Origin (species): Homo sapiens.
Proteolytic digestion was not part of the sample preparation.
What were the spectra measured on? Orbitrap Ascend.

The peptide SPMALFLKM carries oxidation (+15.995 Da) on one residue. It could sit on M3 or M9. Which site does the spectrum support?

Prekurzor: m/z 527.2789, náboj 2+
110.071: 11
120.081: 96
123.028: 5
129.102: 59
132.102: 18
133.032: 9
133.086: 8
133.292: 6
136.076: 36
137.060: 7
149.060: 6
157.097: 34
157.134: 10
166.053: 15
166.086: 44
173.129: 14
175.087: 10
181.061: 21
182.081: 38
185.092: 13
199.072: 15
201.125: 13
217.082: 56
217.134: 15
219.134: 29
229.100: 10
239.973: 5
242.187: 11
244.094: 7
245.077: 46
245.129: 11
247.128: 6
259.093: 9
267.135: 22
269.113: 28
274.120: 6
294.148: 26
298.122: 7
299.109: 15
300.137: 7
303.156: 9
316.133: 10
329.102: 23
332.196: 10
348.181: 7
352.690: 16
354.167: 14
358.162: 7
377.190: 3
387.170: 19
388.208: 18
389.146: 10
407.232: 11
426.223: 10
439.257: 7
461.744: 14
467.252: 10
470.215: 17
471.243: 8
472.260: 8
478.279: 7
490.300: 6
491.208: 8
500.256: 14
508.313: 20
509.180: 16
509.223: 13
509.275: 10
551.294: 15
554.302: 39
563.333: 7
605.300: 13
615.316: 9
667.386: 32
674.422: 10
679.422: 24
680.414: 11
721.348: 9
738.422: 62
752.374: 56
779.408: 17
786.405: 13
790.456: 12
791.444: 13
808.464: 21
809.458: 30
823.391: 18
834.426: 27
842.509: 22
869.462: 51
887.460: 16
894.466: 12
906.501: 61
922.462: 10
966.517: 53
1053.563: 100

The site is M9, and the peptide is written SPMALFLKM(ox). Agreement with y4 at 554.302, y5 at 667.386 and y6 at 738.422 is found for M9 but not for M3.

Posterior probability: 99%
Marked peaks:
- 166.05: y1
- 294.15: y2
- 407.23: y3
- 554.30: y4
- 667.39: y5
- 738.42: y6
- 869.46: y7
- 966.52: y8
- 185.09: b2
- 316.13: b3
- 387.17: b4
- 500.26: b5
- 490.30: y4-64
- 674.42: y6-64
- 298.12: b3-18
- 157.10: a2
- 472.26: a5
- 300.14: int PMA
- 332.20: int ALF
- 120.08: imm F